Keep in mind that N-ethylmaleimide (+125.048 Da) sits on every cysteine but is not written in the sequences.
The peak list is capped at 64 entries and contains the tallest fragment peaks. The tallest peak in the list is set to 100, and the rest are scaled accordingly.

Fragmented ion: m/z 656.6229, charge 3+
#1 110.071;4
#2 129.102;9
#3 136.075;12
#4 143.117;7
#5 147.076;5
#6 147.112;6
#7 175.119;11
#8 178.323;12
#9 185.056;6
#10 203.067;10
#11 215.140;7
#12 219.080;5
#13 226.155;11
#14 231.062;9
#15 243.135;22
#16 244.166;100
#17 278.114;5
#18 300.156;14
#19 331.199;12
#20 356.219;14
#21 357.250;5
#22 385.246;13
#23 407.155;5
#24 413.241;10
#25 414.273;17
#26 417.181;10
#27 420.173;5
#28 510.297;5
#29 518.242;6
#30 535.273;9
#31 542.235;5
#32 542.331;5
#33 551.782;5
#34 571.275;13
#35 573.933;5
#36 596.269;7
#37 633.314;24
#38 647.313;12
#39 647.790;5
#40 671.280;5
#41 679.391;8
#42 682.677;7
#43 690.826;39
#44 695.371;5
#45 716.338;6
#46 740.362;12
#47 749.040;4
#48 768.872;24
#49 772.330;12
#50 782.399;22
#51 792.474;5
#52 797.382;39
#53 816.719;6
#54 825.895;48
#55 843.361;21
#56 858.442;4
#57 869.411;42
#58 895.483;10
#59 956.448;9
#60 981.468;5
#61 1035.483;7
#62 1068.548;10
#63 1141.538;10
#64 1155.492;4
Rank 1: DDSGGGVDYSEPERELSR (99%)
Chemical formula: C79H122N24O35; Precursor error: -1.8 ppm; Bonds covered: 9 of 17; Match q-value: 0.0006
Peak identities:
136.08,immonium Y
175.12,y1
203.07,a2
231.06,b2
551.78,y9²⁺
633.31,y10²⁺
690.83,y11²⁺
740.36,y12²⁺
768.87,y13²⁺
797.38,y14²⁺
825.90,y15²⁺
869.41,y16²⁺

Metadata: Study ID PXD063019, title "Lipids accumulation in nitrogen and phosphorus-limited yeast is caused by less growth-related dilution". The study covers Yarrowia lipolytica and Rhodotorula toruloides. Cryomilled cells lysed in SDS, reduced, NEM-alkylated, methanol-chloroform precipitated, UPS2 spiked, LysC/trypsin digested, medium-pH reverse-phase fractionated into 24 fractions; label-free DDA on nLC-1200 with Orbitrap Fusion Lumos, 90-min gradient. The sample: strain: IFO0880; material: cells; method: label-free data-dependent acquisition, Orbitrap Fusion Lumos. Proteolytic enzyme: trypsin. Ions fragmented via HCD.